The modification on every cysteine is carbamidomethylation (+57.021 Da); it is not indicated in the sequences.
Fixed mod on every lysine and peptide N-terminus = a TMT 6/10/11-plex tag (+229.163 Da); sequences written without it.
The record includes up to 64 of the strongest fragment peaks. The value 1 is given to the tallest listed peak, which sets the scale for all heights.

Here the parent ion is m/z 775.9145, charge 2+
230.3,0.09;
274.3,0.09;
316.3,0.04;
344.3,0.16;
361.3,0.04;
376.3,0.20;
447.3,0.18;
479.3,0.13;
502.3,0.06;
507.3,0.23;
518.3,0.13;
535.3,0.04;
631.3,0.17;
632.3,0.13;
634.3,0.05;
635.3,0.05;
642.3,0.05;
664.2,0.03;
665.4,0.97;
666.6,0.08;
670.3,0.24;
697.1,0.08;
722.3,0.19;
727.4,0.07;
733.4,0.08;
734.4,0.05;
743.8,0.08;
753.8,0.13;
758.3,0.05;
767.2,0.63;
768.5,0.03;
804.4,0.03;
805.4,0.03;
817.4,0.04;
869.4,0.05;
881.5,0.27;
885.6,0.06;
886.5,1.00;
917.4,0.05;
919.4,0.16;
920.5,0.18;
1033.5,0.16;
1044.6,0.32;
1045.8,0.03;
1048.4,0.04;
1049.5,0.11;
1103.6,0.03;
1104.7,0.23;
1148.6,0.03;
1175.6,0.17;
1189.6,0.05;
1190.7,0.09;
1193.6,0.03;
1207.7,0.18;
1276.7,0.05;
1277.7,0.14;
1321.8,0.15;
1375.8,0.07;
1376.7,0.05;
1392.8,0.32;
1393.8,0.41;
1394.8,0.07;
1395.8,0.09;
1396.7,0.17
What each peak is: 376.3 (y1 +K), 447.3 (y2 +A), 518.3 (y3 +A), 665.4 (y4 +F), 881.5 (y6 +TD), 1044.6 (y7 +Y), 1207.7 (y8 +Y), 344.3 (b1 +N), 507.3 (b2 +Y), 670.3 (b3 +Y), 886.5 (b5 +TD), 1033.5 (b6 +F), 1104.7 (b7 +A), 1175.6 (b8 +A), 1189.6 (y8-H2O), 869.4 (b5-NH3), 316.3 (a1), 479.3 (a2), 642.3 (a3), 767.2 (prec-H2O^2)
Sequences that fit: {"NYYTDFAAK": "99%"}
Chemical formula: C67[13C]8H109N13[15N]2O20; Bonds covered: 7 of 8; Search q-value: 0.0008; Species: Paratrimastix pyriformis; Measured neutral mass: 1549.814 Da

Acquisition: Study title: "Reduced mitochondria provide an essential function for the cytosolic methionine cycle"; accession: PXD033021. The sample was sourced from Paratrimastix pyriformis. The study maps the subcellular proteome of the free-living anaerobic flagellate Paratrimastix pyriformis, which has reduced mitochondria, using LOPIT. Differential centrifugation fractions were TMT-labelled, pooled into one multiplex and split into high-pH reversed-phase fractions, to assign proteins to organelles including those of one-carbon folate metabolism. The sample: material: cells; tmt channels: differential centrifugation subcellular fractions (LOPIT). The digesting enzyme was trypsin. Fragment spectra were generated by CID and measured on Orbitrap Fusion. Fragment masses are of low resolution, good to about 0.5 m/z.